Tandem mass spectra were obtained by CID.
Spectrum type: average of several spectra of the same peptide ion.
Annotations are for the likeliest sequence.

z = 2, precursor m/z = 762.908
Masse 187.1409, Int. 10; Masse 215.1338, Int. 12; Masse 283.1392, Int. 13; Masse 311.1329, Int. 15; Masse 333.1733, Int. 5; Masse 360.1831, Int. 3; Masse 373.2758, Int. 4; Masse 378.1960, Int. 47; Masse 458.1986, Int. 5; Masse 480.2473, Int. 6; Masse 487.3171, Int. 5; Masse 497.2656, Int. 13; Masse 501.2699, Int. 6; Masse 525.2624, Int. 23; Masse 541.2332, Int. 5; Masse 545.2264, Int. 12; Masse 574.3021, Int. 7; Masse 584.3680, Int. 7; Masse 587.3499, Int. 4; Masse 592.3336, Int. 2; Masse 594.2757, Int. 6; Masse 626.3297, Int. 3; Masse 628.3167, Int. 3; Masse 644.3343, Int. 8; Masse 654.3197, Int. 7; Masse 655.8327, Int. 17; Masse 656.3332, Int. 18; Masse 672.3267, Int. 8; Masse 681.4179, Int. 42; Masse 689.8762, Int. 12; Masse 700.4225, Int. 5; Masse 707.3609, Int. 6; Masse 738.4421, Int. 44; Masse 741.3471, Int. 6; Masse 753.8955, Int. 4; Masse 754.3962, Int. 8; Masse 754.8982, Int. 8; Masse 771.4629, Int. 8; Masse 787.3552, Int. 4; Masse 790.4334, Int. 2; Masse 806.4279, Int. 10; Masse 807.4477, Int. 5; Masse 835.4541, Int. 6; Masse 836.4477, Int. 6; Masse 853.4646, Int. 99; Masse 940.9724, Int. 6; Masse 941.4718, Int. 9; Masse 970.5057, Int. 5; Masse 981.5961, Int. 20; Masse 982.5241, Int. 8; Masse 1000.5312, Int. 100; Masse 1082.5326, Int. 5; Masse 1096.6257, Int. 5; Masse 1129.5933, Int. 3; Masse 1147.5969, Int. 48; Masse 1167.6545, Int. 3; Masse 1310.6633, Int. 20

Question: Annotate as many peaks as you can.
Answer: {"187.1409": "a2", "215.1338": "b2", "283.1392": "YF-CO internal", "311.1329": "YF internal", "360.1831": "b3-H2O", "373.2758": "y3", "378.1960": "b3", "458.1986": "YFF internal", "487.3171": "y4", "497.2656": "a4", "525.2624": "b4", "574.3021": "y10^2", "584.3680": "y5", "644.3343": "a5", "654.3197": "b5-H2O", "655.8327": "y11^2", "656.3332": "y11^2 iso1", "672.3267": "b5", "681.4179": "y6", "738.4421": "y7", "753.8955": "precursor-H2O^2", "754.3962": "precursor-H2O^2 iso1", "754.8982": "precursor-H2O^2 iso2", "787.3552": "b6", "853.4646": "y8", "1000.5312": "y9", "1147.5969": "y10", "1310.6633": "y11"}

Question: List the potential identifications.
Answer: TLYFFN(+0.98)GPPNLLK 99%

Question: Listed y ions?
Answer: y3, y4, y5, y6, y7, y8, y9, y10 and y11.

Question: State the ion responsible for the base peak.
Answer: The m/z 1000.5312 peak is y9, meaning the last 9 residues (FNGPPNLLK), charge 1+.

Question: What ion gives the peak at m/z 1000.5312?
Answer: m/z: 1000.5312 | Ion: y9 | Description: the last 9 residues (FNGPPNLLK), charge 1+

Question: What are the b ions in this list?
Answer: b2, b3, b4, b5 and b6.